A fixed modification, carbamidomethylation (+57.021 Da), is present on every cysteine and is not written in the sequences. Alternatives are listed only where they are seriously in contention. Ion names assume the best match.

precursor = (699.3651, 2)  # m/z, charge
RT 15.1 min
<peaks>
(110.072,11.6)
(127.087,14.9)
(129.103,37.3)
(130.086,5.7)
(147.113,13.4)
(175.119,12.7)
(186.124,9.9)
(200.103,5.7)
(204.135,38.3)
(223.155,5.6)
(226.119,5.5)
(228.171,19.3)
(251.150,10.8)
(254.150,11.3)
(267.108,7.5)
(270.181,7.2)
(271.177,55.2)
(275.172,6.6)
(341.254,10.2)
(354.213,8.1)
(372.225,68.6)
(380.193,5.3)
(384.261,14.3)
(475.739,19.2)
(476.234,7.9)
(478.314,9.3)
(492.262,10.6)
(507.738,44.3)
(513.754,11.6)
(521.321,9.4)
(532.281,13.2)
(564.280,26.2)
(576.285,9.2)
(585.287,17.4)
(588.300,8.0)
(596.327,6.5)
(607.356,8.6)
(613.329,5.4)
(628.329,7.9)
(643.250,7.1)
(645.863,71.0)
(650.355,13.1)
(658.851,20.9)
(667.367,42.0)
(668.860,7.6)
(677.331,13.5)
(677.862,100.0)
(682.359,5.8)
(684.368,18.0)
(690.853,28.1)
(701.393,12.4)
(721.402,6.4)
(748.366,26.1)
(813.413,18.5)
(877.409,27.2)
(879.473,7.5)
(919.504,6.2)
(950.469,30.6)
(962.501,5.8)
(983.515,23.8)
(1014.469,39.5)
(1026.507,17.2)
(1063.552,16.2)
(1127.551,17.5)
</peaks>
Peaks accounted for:
m/z 147.11: y1
m/z 204.14: y2
m/z 275.17: y3
m/z 372.23: y4
m/z 576.29: y6
m/z 677.33: y7
m/z 748.37: y8
m/z 877.41: y9
m/z 1014.47: y10
m/z 507.74: y10++
m/z 1127.55: y11
m/z 564.28: y11++
m/z 628.33: y12++
m/z 271.18: b2
m/z 384.26: b3
m/z 521.32: b4
m/z 650.36: b5
m/z 721.40: b6
m/z 879.47: b8
m/z 1026.51: b9
m/z 513.75: b9++
m/z 129.10: y1-H2O
m/z 130.09: y1-NH3
m/z 186.12: y2-H2O
m/z 354.21: y4-H2O
m/z 613.33: y7-CH4SO
m/z 684.37: y8-CH4SO
m/z 813.41: y9-CH4SO
m/z 950.47: y10-CH4SO
m/z 475.74: y10-CH4SO++
m/z 1063.55: y11-CH4SO
m/z 532.28: y11-CH4SO++
m/z 596.33: y12-CH4SO++
m/z 254.15: b2-NH3
m/z 962.50: b9-CH4SO
m/z 667.37: precursor-CH4SO++
m/z 690.85: precursor-NH3++
m/z 223.16: int IH-CO
m/z 226.12: int PAG
m/z 251.15: int IH
m/z 267.11: int HE
m/z 380.19: int IHE
m/z 110.07: imm H
Shortlist:
1. (+43.01)-VKIHEATGM(+15.99)PAGK 70%
2. VK(+43.01)IHEATGM(+15.99)PAGK 20%
Positional isomers that this scan does not fully resolve.

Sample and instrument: The sample under study is from Homo sapiens. Recorded for this sample: treatment: bait: biotinylated LINC00955 RNA probe. Proteins were digested with trypsin. Spectra were recorded on Q Exactive HF using HCD fragmentation.